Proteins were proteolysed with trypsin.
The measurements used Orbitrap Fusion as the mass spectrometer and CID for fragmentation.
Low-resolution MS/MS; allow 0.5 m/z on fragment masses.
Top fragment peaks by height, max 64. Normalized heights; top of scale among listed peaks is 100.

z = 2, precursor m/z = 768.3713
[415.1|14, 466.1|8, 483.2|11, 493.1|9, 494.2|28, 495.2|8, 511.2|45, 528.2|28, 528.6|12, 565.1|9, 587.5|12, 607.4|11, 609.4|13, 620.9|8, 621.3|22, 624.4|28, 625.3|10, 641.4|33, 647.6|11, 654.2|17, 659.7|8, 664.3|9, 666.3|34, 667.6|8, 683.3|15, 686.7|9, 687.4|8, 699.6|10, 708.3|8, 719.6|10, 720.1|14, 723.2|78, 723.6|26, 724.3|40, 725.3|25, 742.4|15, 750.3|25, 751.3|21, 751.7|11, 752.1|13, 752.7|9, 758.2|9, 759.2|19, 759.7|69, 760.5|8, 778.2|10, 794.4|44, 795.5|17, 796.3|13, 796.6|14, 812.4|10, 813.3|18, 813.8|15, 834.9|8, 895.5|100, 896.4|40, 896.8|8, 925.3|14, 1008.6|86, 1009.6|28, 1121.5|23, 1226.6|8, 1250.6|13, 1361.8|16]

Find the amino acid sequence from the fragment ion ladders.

Precursor record: m/z 768.3713 | charge 2+ | neutral mass 1534.728 Da.

In the y series, reading runs from the C-terminus and begins at water plus a proton (19.018):
y(n) 494.2: +475.2 = a stretch that the mass alone does not identify
y(n) 609.4: +115.2 = D
y(n) 666.3: +56.9 = G
y(n) 723.2: +56.9 = G
y(n) 794.4: +71.2 = A
y(n) 895.5: +101.1 = T
y(n) 1008.6: +113.1 = L/I
y(n) 1121.5: +112.9 = L/I
y(n) 1250.6: +129.1 = E
Subtracting the last y ion from MH+: 285.1 = a gap, perhaps E + R, or V + W

In the b series, reading runs from the N-terminus and begins at a proton (1.007):
b(n) 415.1: +414.1 = a stretch that the mass alone does not identify
b(n) 528.2: +113.1 = L/I
b(n) 641.4: +113.2 = L/I
b(n) 742.4: +101.0 = T
b(n) 813.3: +70.9 = A
b(n) 1361.8: +548.5 = a stretch that the mass alone does not identify
Mass difference, last b ion to MH+ minus H2O: 155.9 = R

Given the precursor mass, the b ion at 1361.8 and the y ion at 494.2 break bonds that are 319.3 apart: a gap, perhaps R + Y

Partial sequence: [gap 285.1]ELLTAGGD[gap 319.3]R. I and L are not distinguished.

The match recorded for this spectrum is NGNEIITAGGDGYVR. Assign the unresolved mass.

- NGN: calculated 285.107, observed 285.1
- GYV: calculated 319.153, observed 319.3
The whole peptide comes to 1534.738 Da, against 1534.728 measured.

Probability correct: 99%
Labelled peaks:
ion	m/z
y4	494.2
y5	609.4
y6	666.3
y7	723.2
y8	794.4
y9	895.5
y10	1008.6
y11	1121.5
y12	1250.6
b4	415.1
b5	528.2
b6	641.4
b7	742.4
b8	813.3
b14	1361.8
b5-NH3	511.2
b6-NH3	624.4
precursor-H2O++	759.7
y4 isotope	495.2
b6-NH3 isotope	625.3
y9 isotope	896.4
y10 isotope	1009.6